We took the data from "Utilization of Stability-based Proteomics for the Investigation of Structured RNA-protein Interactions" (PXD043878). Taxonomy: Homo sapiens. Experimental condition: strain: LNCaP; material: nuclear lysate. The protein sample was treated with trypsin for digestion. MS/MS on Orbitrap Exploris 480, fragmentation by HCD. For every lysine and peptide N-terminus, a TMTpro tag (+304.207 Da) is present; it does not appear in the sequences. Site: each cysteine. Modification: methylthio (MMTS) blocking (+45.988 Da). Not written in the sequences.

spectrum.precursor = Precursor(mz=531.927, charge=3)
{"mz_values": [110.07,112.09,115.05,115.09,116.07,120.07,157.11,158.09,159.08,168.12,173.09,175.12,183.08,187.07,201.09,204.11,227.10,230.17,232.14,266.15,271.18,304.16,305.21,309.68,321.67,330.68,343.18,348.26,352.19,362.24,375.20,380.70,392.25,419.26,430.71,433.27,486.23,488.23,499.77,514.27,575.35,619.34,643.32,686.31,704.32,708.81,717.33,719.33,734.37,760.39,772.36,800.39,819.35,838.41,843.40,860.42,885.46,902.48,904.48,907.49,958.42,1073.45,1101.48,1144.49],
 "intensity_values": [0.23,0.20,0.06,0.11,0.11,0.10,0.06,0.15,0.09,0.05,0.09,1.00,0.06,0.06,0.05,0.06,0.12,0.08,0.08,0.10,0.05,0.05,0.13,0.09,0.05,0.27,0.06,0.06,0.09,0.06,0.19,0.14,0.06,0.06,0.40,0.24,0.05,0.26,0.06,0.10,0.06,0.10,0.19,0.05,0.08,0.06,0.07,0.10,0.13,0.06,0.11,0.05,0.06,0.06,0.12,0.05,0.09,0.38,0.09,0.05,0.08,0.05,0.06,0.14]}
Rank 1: QADDAEERAER 99%
PTMs: only the fixed ones
Share of listed intensity explained: 60%
Bond coverage: 8 of 10
Cleavage: one end was not made by the enzyme
Matched peaks: 175.12 y1, 430.71 y7(2+), 330.68 y5(2+), 488.23 y8(2+), 433.27 b1, 112.09 Imm-R-17, 643.32 y5-17, 375.20 y3, 158.09 y1-17, 1144.49 y10-17, 305.21 whole tag, 734.37 b4, 843.40 y7-17, 772.36 y6-17, 619.34 b3, 266.15 y4(2+), 514.27 y4-17, 173.09 int. AE-28, 159.08 int. AD-28, 958.42 y8-17, 187.07 int. AD, 157.11 y1-18, 183.08 int. AE-18, 304.16 y2, 860.42 y7, 486.23 int. AEER, 1073.45 y9-17, 321.67 y5-18(2+), 201.09 int. AE